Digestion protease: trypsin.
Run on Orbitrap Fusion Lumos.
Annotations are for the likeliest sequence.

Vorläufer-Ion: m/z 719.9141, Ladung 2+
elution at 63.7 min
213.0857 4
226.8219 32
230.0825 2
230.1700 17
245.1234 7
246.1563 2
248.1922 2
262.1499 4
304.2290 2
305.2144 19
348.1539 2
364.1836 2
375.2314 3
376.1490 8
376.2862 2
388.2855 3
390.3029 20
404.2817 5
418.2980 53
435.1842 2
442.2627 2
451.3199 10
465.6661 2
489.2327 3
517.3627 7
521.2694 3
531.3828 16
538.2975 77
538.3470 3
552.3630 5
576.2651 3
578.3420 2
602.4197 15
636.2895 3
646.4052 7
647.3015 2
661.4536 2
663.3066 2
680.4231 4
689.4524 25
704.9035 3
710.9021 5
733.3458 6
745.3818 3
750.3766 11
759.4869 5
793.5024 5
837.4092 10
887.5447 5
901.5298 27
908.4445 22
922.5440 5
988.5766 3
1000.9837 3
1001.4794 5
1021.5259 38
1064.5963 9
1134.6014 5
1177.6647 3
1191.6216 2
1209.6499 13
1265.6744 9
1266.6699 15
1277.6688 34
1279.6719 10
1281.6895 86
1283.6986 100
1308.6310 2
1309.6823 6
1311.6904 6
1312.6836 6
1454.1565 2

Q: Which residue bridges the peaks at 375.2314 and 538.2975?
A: The residue mass of tyrosine (Y) is 163.0633, which matches the gap of 163.0661.

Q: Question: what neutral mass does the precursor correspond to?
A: 1437.814 Da, obtained as 2 × (m/z − 1.00728).

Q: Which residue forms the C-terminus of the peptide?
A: Arginine (R).

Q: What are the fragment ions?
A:
* 262.1499 = y2 +SR
* 375.2314 = y3 +I
* 538.2975 = y4 +Y
* 750.3766 = y6 +PD
* 837.4092 = y7 +S
* 908.4445 = y8 +A
* 1021.5259 = y9 +I
* 418.2980 = b1 +[+304.2071]-I
* 531.3828 = b2 +I
* 602.4197 = b3 +A
* 689.4524 = b4 +S
* 901.5298 = b6 +PD
* 1064.5963 = b7 +Y
* 1177.6647 = b8 +I
* 245.1234 = y2-NH3
* 521.2694 = y4-NH3
* 636.2895 = y5-NH3
* 733.3458 = y6-NH3
* 390.3029 = a1
* 661.4536 = a4
* 710.9021 = prec-H2O++
* 213.0857 = internal PD
* 364.1836 = internal YIS
* 376.1490 = internal PDY
* 489.2327 = internal PDYI
* 576.2651 = internal PDYIS
* 305.2144 = tag ion

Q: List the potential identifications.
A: [+304.2071]-IIASPDYISR
Confidence: confident